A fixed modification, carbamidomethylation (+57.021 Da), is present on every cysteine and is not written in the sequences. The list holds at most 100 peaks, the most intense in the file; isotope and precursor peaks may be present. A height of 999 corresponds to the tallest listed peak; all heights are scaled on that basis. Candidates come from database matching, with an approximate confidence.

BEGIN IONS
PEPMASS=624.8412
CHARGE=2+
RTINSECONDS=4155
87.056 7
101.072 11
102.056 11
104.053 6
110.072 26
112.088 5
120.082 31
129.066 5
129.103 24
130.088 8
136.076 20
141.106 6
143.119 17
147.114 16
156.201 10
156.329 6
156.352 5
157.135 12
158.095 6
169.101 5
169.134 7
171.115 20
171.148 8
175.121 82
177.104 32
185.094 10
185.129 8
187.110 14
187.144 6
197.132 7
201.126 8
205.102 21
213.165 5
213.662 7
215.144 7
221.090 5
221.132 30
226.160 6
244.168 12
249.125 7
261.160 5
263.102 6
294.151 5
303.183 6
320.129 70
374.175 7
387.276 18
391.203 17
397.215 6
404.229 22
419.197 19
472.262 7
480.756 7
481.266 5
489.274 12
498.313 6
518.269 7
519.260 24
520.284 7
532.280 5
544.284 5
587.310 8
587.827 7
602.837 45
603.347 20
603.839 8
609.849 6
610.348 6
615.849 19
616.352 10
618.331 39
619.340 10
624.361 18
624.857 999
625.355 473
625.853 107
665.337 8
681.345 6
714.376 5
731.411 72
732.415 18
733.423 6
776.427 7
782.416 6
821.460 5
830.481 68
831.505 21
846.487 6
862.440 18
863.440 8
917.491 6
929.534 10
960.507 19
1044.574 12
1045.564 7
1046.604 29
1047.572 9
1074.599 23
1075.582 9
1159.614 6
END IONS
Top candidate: GFDVVLVDTAGR
Match confidence: very strong, 99%
Lower-ranked matches: none in contention
Modified residues: none
Molecular formula: C55H89N15O18
Share of listed intensity explained: 20%
Bonds covered: 9 of 11
Protein: Signal recognition particle receptor subunit alpha (SRPRA, P08240)
Protein positions: 513-524
Organism: Homo sapiens
Peptide ends: one end was not made by the enzyme
Peak identities: 175.121 y1, 731.411 y7, 320.129 b3, 830.481 y8, 618.331 y6, 177.104 a2, 120.082 imm F, 519.260 y5, 404.229 y4, 205.102 b2, 419.197 b4, 732.415 y7 M+1, 391.203 a4, 1044.574 y10, 619.340 y6 M+1, 929.534 y9, 587.827 y11-17^2, 518.269 b5, 158.095 y1-17, 733.423 y7 M+2, 303.183 y3, 714.376 y7-17, 112.088 imm R-17

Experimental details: Sample origin: Homo sapiens. Recorded for this sample: strain: HK-2; material: cells. Digestion: trypsin. The mass spectrometer used was Q Exactive, with HCD as the fragmentation method.